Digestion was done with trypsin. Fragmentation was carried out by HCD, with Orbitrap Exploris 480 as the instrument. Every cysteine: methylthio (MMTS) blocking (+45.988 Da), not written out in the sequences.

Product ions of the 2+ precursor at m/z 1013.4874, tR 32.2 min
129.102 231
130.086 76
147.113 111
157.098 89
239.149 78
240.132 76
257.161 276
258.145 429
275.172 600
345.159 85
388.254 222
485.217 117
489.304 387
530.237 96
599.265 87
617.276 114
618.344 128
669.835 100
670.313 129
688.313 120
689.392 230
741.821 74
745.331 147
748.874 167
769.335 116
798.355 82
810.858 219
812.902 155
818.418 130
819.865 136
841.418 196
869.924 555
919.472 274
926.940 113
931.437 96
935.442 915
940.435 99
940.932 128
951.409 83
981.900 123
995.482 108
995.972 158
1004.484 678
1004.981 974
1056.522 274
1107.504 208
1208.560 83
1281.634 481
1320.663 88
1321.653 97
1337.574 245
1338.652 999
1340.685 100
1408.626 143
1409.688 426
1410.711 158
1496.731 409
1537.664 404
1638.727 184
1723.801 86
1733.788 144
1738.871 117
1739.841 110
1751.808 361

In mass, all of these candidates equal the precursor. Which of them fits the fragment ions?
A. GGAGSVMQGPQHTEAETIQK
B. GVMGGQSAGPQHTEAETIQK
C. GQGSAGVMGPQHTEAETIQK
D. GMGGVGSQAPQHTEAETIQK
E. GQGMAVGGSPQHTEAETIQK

The answer is GVMGGQSAGPQHTEAETIQK, option B. Matched b and y ions: 24 for A, 35 for B, 24 for C, 22 for D and 21 for E.

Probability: 99%
Matched peaks: 129.102 is a2, 130.086 is y1-17, 147.113 is y1, 157.098 is b2, 257.161 is y2-18, 258.145 is y2-17, 275.172 is y2, 345.159 is b4, 388.254 is y3, 489.304 is y4, 530.237 is b6, 599.265 is b7-18, 617.276 is b7, 618.344 is y5, 669.835 is y12^2+, 688.313 is b8, 689.392 is y6, 745.331 is b9, 748.874 is y14^2+, 769.335 is b16^2+, 810.858 is b17-18^2+, 812.902 is y15^2+, 818.418 is y7, 819.865 is b17^2+, 841.418 is y16^2+, 869.924 is y17^2+, 919.472 is y8, 926.940 is y18-17^2+, 931.437 is b19-18^2+, 935.442 is y18^2+, 940.435 is b19^2+, 940.932 is b19^2+ isotope, 1004.484 is parent-18^2+, 1004.981 is parent-17^2+, 1056.522 is y9, 1107.504 is b12, 1208.560 is b13, 1281.634 is y11, 1320.663 is y12-18, 1321.653 is y12-17, 1337.574 is b14, 1338.652 is y12, 1408.626 is b15, 1409.688 is y13, 1496.731 is y14, 1537.664 is b16, 1638.727 is b17, 1723.801 is a18, 1733.788 is b18-18, 1751.808 is b18